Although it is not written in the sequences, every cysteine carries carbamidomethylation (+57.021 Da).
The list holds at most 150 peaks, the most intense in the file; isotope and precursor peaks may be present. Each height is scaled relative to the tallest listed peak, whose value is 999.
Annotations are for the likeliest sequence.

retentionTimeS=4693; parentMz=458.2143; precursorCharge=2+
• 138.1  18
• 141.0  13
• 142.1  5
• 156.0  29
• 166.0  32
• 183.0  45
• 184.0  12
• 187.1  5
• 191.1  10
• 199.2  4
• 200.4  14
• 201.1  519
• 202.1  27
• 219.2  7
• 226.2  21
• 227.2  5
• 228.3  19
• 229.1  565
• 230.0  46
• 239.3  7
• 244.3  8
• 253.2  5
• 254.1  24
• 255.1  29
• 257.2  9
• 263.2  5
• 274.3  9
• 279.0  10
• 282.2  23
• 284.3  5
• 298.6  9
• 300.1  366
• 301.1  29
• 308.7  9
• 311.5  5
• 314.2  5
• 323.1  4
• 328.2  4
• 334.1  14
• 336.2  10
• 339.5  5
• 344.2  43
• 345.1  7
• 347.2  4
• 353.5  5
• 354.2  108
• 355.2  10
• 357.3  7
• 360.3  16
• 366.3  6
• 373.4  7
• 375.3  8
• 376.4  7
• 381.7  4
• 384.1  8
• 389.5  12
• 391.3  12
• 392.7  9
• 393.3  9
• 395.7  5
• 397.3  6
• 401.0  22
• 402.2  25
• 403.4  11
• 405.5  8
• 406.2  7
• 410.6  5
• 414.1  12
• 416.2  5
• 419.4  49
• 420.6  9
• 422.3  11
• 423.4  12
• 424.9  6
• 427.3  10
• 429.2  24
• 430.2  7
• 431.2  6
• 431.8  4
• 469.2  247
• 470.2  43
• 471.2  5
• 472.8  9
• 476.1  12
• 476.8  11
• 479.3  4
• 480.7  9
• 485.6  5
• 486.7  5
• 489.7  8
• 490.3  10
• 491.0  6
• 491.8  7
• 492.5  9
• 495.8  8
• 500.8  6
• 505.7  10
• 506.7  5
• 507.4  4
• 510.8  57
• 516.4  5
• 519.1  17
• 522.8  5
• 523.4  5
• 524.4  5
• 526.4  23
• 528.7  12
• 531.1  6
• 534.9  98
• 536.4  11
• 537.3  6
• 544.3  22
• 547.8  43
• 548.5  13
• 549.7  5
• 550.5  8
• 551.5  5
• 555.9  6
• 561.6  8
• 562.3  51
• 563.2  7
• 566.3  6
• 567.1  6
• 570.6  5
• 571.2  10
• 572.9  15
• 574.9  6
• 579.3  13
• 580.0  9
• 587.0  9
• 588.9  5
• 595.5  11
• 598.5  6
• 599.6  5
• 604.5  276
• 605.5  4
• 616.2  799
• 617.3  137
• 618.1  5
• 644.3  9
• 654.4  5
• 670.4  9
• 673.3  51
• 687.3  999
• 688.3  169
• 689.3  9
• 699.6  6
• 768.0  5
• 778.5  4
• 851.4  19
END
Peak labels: 687.3 (y6) | 616.2 (y5) | 229.1 (b2) | 201.1 (a2) | 300.1 (b3) | 469.2 (y4) | 688.3 (y6 isotope) | 617.3 (y5 isotope) | 354.2 (y3) | 562.3 (b5) | 470.2 (y4 isotope) | 344.2 (y6++) | 156.0 (y1) | 429.2 (b4-H2O) | 282.2 (b3-H2O) | 544.3 (b5-H2O) | 355.2 (y3 isotope) | 563.2 (b5 isotope) | 430.2 (b4-H2O isotope)
Peptide call: DLAFDPTH [firm]
PTMs: none; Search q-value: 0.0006; Protein's organism: Schizosaccharomyces pombe; Precursor neutral mass: 914.414 Da

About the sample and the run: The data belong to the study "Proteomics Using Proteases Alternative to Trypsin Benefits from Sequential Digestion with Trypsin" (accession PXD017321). Sample origin: Schizosaccharomyces pombe OY26. Sample conditions: strain: oy26; material: whole cell lysate; extract: in-gel digest with AspN. Protein cleavage by Asp-N. The measurements used LTQ Orbitrap Elite as the mass spectrometer and CID for fragmentation. Expect fragment mass errors of up to 0.5 m/z.